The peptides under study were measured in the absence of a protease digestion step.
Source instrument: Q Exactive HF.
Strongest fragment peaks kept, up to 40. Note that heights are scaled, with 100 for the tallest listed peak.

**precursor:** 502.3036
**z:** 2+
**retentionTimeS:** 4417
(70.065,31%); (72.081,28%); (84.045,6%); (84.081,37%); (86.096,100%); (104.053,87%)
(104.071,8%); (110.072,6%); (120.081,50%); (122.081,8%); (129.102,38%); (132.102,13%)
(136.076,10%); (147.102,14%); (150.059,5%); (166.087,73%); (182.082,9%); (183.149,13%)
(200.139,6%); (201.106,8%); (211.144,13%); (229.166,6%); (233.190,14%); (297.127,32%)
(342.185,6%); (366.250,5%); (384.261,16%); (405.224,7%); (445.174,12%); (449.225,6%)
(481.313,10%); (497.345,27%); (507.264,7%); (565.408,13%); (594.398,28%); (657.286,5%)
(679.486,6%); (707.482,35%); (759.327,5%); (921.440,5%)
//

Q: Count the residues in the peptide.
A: Length: 9 residues.

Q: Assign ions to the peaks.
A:
mz,ion
166.09,y(1) +F
297.13,y(2) +M
507.26,y(4) +PI
384.26,b(4)
497.35,b(5) +L
594.40,b(6) +P
707.48,b(7) +I
366.25,b(4)-H2O
679.49,a(7)
183.15,internal LP-CO
200.14,internal AK
211.14,internal LP
342.19,internal PIM
70.07,immonium P
84.08,immonium K-NH3
86.10,immonium L/I
104.05,immonium M
120.08,immonium F

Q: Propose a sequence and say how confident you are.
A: AAKILPIMF (almost certain, 99%)

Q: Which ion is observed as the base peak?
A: Ion: immonium L/I. m/z: 86.096. Corresponds to the immonium ion of leucine or isoleucine.

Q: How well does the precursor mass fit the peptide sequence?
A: The m/z calculates to 502.3041, so the error is -1.0 ppm.

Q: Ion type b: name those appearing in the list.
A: b4, b5, b6 and b7.